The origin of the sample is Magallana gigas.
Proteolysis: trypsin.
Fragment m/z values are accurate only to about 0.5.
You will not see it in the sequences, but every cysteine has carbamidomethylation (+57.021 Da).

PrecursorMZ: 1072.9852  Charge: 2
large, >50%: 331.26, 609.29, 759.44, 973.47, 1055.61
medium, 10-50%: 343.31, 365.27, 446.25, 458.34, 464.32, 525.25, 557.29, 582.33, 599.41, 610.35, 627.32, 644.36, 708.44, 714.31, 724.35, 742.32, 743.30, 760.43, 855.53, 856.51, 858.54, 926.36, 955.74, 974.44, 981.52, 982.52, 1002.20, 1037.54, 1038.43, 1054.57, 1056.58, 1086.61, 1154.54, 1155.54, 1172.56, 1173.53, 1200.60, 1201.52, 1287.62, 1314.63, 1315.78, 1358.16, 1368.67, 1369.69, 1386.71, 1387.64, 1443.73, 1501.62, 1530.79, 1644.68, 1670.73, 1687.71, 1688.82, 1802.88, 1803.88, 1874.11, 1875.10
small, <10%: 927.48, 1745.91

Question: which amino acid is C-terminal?
R, that is, arginine.

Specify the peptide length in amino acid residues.
Peptide length = 20 residues.

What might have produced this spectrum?
AAQETNSENNIDVDSVDAPR, high, 99%

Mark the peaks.
343.31 -> y3, 458.34 -> y4, 557.29 -> y5, 644.36 -> y6, 759.44 -> y7, 858.54 -> y8, 973.47 -> y9, 1086.61 -> y10, 1200.60 -> y11, 1314.63 -> y12, 1443.73 -> y13, 1530.79 -> y14, 1644.68 -> y15, 1745.91 -> y16, 1002.20 -> y18++, 1037.54 -> y19++, 1172.56 -> b11, 1287.62 -> b12, 1386.71 -> b13, 1501.62 -> b14, 1687.71 -> b16, 1802.88 -> b17, 627.32 -> y6-NH3, 1154.54 -> b11-H2O, 1155.54 -> b11-NH3, 1368.67 -> b13-H2O, 1369.69 -> b13-NH3, 1670.73 -> b16-NH3, 760.43 -> y7 isotope, 974.44 -> y9 isotope, 1173.53 -> b11 isotope, 1315.78 -> y12 isotope, 1387.64 -> b13 isotope, 1688.82 -> b16 isotope, 1803.88 -> b17 isotope

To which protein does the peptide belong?
Tyrosine-protein phosphatase non-receptor type 9 (CGI_10020162, K1QFA5), residues 397 to 416 (other genes whose proteins hold it: 1).

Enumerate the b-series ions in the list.
b11, b12, b13, b14, b16 and b17.

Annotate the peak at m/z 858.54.
Ion y8 is the peak at m/z 858.54: the last 8 residues (VDSVDAPR), charge 1+.